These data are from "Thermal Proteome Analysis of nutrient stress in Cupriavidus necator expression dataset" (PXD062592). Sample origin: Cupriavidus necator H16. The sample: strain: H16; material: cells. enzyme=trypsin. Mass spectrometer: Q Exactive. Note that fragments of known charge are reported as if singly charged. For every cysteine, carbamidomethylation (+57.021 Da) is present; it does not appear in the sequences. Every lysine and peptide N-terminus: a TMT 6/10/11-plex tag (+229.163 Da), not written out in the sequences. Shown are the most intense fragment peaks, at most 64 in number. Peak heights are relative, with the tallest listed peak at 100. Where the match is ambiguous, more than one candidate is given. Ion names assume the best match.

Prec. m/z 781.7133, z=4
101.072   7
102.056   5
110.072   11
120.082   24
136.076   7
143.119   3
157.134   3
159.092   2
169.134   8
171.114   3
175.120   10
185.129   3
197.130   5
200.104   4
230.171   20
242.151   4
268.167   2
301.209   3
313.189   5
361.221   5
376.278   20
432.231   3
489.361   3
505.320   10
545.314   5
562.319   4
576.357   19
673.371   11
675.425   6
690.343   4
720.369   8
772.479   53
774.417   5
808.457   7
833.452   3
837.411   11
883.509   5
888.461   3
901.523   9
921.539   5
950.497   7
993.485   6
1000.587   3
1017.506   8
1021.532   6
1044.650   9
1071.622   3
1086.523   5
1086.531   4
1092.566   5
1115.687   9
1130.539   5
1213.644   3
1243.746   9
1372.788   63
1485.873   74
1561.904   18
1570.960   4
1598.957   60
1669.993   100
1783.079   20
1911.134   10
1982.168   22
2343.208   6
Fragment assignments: 376.278 y1 +K, 505.320 y2 +E, 576.357 y3 +A, 675.425 y4 +V, 772.479 y5 +P, 901.523 y6 +Q[+0.9840], 1000.587 y7 +V, 1071.622 y8 +A, 301.209 b1 +A, 1044.650 b6, 1115.687 b7 +A, 1243.746 b8 +Q, 1372.788 b9 +E, 1485.873 b10 +L, 1598.957 b11 +L, 1669.993 b12 +A, 1783.079 b13 +I, 1911.134 b14 +Q, 1982.168 b15 +A, 883.509 y6-H2O, 1570.960 a11, 143.119 internal AV-CO, 157.134 internal LA-CO, 169.134 internal PV-CO, 171.114 internal AV, 185.129 internal LA, 197.130 internal PV, 200.104 internal AQ, 242.151 internal IQ, 268.167 internal PVA, 313.189 internal AIQ, 101.072 Imm-Q, 102.056 Imm-E, 230.171 intact tag
Interpretation: ALSAKDAQELLAIQAAAVQ[+0.9840]PVAEK
Probability correct: 99%
Mods: deamidation on Q19; Chemical formula: C131[13C]12H242N31[15N]3O42; Calculated monoisotopic mass: 3122.8160 Da; Explained intensity: 74%; From protein: Phasin (phaP1, Q0KBV4); Position in protein: 55-78; Neutral mass: 3122.824 Da